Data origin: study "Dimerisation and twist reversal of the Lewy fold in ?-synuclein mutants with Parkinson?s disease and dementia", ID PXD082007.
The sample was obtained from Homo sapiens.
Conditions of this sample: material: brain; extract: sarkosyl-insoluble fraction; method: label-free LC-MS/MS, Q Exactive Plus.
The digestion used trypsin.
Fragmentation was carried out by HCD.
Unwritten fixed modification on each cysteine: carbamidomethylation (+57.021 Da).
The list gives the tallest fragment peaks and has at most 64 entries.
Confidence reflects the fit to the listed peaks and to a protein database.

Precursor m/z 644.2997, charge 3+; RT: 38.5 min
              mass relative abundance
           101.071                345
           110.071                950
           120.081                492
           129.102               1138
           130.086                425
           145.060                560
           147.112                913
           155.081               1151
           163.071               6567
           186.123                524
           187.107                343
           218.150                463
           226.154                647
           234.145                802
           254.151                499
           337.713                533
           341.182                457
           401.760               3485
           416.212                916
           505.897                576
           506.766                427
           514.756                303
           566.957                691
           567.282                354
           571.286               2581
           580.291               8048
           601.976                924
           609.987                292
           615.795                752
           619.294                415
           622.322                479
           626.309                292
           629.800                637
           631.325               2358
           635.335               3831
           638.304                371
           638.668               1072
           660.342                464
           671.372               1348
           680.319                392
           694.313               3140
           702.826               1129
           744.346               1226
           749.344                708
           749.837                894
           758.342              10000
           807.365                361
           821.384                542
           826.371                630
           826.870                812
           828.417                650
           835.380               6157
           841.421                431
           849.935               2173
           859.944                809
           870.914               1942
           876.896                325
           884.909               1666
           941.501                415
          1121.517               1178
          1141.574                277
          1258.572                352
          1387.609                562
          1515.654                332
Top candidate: VERQFSTASDHEQPGVSG 0.90
Mods: none
Monoisotopic mass: 1929.8817 Da
Mass error: -2.3 ppm
Bond coverage: 7 of 17
Protein: TBC1 domain family member 9B (TBC1D9B, Q66K14)
Position in protein: 1233-1250
Organism: Homo sapiens
Stretches of unproven order: V1-F5, S6-D10, P14-G15, S17-G18
Fragment matches: b13++ 758.342, y2 163.071, b15++ 835.380, b12++ 694.313, b16++ 884.909, b10 1121.517, int PG 155.081, immonium H 110.071, y5 416.212, b13-NH3++ 749.837, b15-NH3++ 826.870, b13-H2O++ 749.344, b11++ 629.800, b15-H2O++ 826.371, b12 1387.609, y2-H2O 145.060, int PGV 254.151, immonium F 120.081, b5 660.342, int PGVS 341.182, precursor-H2O+++ 638.304, b11 1258.572, immonium Q 101.071, int VS 187.107, b13 1515.654